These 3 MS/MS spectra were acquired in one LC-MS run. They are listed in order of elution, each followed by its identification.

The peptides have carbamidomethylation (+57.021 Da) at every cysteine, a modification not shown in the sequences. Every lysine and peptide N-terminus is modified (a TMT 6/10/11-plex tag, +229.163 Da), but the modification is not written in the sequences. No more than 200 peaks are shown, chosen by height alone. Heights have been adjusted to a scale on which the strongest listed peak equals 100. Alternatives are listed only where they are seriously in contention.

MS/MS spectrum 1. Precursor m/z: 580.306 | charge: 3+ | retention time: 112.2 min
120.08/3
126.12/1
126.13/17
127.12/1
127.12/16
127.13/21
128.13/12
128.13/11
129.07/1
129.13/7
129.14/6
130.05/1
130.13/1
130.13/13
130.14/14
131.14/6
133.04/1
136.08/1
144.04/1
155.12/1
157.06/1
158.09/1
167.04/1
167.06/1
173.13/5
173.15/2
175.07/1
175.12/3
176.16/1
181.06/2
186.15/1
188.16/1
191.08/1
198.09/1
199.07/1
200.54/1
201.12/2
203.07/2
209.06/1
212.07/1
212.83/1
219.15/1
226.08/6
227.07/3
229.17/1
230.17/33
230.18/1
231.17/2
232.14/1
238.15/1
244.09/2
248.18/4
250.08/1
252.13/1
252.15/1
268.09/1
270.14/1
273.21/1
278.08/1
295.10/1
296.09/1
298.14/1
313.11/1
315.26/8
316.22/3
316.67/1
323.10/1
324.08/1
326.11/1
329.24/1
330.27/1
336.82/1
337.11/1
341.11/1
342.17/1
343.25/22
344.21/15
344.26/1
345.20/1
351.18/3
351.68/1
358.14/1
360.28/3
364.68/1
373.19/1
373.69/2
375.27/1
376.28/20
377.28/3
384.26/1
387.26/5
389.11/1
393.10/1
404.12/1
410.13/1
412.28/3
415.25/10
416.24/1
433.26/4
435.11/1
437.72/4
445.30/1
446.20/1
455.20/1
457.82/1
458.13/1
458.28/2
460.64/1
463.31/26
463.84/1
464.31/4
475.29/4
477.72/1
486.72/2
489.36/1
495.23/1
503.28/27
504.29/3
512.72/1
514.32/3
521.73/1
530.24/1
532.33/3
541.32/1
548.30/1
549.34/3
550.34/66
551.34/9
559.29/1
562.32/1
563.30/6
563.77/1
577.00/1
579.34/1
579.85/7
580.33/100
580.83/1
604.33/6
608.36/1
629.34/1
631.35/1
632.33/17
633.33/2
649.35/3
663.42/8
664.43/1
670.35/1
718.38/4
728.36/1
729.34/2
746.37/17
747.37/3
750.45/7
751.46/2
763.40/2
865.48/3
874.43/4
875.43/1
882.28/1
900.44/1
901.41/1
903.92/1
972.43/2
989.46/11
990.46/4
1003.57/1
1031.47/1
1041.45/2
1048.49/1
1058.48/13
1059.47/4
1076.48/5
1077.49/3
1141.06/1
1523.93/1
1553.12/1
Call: ICENQDSISSK
ID confidence: 99%
Assigned peaks:
reporter: 126.12
reporter: 126.13
reporter: 127.12
reporter: 127.12
reporter: 127.13
reporter: 128.13
reporter: 128.13
reporter: 129.13
reporter: 129.14
reporter: 130.13
reporter: 130.13
reporter: 130.14
reporter: 131.14
imm C(cam): 133.04
int. SS-H2O: 157.06
int. SI-CO: 173.13
int. SS: 175.07
int. SI: 201.12
int. DS: 203.07
int. EN-H2O: 226.08
intact tag: 230.17
intact tag iso1: 231.17
int. EN: 244.09
a1: 315.26
b1: 343.25
b1 iso1: 344.26
int. NQD: 358.14
y1: 376.28
y1 iso1: 377.28
int. CEN: 404.12
y2-H2O: 445.30
y2: 463.31
y2 iso1: 464.31
a2: 475.29
b2: 503.28
b2 iso1: 504.29
y3-H2O: 532.33
y3: 550.34
y3 iso1: 551.34
a3: 604.33
b3: 632.33
b3 iso1: 633.33
y4: 663.42
y4 iso1: 664.43
a4: 718.38
b4-H2O: 728.36
b4-NH3: 729.34
b4: 746.37
b4 iso1: 747.37
y5: 750.45
y5 iso1: 751.46
y6: 865.48
b5: 874.43
b5 iso1: 875.43
b6-NH3: 972.43
b6: 989.46
b6 iso1: 990.46
a7: 1048.49
b7-H2O: 1058.48
b7-H2O iso1: 1059.47
b7: 1076.48
b7 iso1: 1077.49

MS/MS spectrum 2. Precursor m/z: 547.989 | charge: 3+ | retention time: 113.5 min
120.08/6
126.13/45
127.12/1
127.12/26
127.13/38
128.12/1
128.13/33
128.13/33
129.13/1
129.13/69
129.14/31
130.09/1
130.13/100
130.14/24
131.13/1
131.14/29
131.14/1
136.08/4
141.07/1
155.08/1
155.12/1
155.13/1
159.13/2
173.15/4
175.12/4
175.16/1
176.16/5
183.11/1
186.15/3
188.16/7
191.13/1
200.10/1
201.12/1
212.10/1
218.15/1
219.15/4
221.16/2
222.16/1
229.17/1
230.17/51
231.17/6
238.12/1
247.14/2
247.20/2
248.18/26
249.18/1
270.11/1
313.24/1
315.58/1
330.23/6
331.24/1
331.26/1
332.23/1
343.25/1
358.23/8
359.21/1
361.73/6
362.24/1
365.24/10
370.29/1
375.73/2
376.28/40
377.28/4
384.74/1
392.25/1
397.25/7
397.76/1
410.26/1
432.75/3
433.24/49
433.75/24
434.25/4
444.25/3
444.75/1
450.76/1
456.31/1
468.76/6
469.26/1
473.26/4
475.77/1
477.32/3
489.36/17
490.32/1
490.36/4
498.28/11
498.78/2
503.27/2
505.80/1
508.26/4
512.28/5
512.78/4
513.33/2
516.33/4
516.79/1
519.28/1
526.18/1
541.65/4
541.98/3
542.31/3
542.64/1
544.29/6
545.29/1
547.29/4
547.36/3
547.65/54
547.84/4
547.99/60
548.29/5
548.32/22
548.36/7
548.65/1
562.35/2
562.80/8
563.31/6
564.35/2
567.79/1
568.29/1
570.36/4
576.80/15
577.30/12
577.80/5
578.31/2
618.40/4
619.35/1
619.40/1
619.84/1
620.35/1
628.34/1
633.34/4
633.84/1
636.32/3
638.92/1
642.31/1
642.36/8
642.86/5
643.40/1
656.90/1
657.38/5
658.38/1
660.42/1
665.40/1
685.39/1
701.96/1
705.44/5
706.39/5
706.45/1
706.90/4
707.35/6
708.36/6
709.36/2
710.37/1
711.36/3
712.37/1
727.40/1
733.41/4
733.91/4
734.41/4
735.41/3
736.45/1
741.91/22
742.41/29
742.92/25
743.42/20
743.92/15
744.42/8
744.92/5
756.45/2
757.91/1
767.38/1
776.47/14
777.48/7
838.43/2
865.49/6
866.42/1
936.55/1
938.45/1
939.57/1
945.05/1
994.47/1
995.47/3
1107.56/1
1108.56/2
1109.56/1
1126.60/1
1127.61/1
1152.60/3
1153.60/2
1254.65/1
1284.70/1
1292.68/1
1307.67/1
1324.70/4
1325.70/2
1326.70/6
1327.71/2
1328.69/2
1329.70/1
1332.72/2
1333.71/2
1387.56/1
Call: M[Oxidation]SDKSELK at M+1
ID confidence: 95%
Assigned peaks:
reporter: 126.13
reporter: 127.12
reporter: 127.12
reporter: 127.13
reporter: 128.12
reporter: 128.13
reporter: 128.13
reporter: 129.13
reporter: 129.13
reporter: 129.14
reporter: 130.13
reporter: 130.14
reporter: 131.13
reporter: 131.14
reporter: 131.14
intact tag: 230.17
intact tag iso1: 231.17
y1: 376.28
y1 iso1: 377.28
b4^2: 468.76
b4^2 iso1: 469.26
y2: 489.36
y2 iso1: 490.36
b5-H2O^2: 503.27
b5^2: 512.28
b5^2 iso1: 512.78
prec-H2O^3: 541.65
prec-H2O^3 iso1: 541.98
prec-H2O^3 iso2: 542.31
prec-H2O^3 iso3: 542.64
prec^3: 547.65
prec^3 iso1: 547.99
prec^3 iso2: 548.32
prec^3 iso3: 548.65
b6-H2O^2: 567.79
b6-NH3^2: 568.29
b6^2: 576.80
b6^2 iso1: 577.30
b6^2 iso2: 577.80
b6^2 iso3: 578.31
y3: 618.40
y3 iso1: 619.40
b7^2: 633.34
b7^2 iso1: 633.84
y4: 705.44
b6: 1152.60
b6 iso1: 1153.60

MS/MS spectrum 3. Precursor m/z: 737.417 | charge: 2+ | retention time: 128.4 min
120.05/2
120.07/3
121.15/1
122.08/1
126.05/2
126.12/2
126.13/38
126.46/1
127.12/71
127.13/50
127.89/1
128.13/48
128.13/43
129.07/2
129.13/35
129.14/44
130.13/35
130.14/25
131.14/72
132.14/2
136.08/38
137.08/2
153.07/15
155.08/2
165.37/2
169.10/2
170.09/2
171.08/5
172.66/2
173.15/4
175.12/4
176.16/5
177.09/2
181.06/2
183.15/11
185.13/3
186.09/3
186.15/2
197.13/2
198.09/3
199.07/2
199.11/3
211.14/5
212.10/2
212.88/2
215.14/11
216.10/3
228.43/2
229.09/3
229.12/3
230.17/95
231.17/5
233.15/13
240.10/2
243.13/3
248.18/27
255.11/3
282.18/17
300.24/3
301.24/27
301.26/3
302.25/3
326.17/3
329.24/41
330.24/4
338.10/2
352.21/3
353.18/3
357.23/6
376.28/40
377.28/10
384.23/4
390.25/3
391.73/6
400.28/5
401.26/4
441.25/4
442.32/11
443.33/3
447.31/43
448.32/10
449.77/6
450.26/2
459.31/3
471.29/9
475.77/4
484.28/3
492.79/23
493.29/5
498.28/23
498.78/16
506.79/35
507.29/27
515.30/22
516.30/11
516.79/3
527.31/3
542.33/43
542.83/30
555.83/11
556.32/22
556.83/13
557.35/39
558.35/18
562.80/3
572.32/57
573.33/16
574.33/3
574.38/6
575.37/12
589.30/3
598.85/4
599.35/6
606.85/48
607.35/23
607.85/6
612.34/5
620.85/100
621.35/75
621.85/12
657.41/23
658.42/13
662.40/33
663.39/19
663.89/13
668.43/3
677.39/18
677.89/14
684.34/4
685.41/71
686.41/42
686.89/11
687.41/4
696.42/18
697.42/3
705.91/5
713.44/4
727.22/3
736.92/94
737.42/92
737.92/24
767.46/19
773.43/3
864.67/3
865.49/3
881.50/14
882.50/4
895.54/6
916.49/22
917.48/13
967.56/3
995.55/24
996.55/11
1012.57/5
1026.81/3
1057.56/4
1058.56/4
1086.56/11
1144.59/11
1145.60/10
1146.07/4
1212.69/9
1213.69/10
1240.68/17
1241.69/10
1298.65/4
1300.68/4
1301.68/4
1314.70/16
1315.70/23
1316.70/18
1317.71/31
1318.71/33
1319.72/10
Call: VLDRANNVELT at M+1
ID confidence: 99%
Assigned peaks:
y1: 120.07
reporter: 126.12
reporter: 126.13
reporter: 127.12
reporter: 127.13
reporter: 128.13
reporter: 128.13
reporter: 129.13
reporter: 129.14
reporter: 130.13
reporter: 130.14
reporter: 131.14
reporter iso1: 132.14
y2-H2O: 215.14
intact tag: 230.17
intact tag iso1: 231.17
y2: 233.15
a1: 301.24
a1 iso1: 302.25
b1: 329.24
b1 iso1: 330.24
b5-NH3^2: 384.23
b6-NH3^2: 441.25
b2: 442.32
b2 iso1: 443.33
b6^2: 449.77
b7-NH3^2: 498.28
b7-NH3^2 iso1: 498.78
b7^2: 506.79
b7^2 iso1: 507.29
b8^2: 556.32
b8^2 iso1: 556.83
b3: 557.35
b3 iso1: 558.35
b9-NH3^2: 612.34
b9^2: 620.85
b9^2 iso1: 621.35
b9^2 iso2: 621.85
b10^2: 677.39
b10^2 iso1: 677.89
b4-NH3: 696.42
b4-NH3 iso1: 697.42
b4: 713.44
prec^2: 736.92
prec^2 iso1: 737.42
prec^2 iso2: 737.92
b5-NH3: 767.46
b6-NH3: 881.50
b6-NH3 iso1: 882.50
y8: 916.49
y8 iso1: 917.48
b7-NH3: 995.55
b7-NH3 iso1: 996.55
b7: 1012.57
y10: 1144.59
y10 iso1: 1145.60
a9: 1212.69
a9 iso1: 1213.69
b9: 1240.68
b9 iso1: 1241.69

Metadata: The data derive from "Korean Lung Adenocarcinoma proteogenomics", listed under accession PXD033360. Species sampled: Homo sapiens. The sample: material: lung tissue; clinical group: never-smoker lung adenocarcinoma without EGFR or ALK alteration; extract: tryptic peptides, high-pH reversed-phase fraction, global proteome; fraction: 9. Digested with trypsin. Mass spectrometer: Q Exactive. Fragmentation method: HCD.